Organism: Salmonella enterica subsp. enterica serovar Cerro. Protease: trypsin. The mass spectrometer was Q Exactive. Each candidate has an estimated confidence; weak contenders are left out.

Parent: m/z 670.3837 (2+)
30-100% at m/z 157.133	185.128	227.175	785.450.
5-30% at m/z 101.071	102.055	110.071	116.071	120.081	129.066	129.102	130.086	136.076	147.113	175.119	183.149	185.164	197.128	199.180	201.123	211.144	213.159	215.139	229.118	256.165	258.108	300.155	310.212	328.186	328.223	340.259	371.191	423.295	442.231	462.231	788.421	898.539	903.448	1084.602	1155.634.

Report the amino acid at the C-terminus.
Arginine (R).

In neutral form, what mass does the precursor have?
The calculation (m/z − 1.00728) × 2 returns 1338.753 Da.

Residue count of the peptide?
Residues: 13.

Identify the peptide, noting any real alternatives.
ALAGELPLLTGER (prob. 99%)

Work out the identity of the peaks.
175.119  y1
462.231  y4
785.450  y7
898.539  y8
1084.602  y10
1155.634  y11
185.128  b2
256.165  b3
442.231  b5
157.133  a2
258.108  int(AGE)
300.155  int(GEL)
310.212  int(LLT-H2O)
328.223  int(LLT)
371.191  int(LAGE)
102.055  E immonium

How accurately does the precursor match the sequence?
That is an error of +1.6 ppm, since the calculated m/z is 670.3826.

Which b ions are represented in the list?
b2, b3 and b5.

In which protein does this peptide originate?
Molybdate ABC transporter ATP-binding protein ModF (modF, A0A2T9QAK2), residues 48 to 60; number of other genes with the same peptide: 3.

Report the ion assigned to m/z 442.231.
For m/z 442.231, the assignment is b5: the first 5 residues (ALAGE), charge 1+.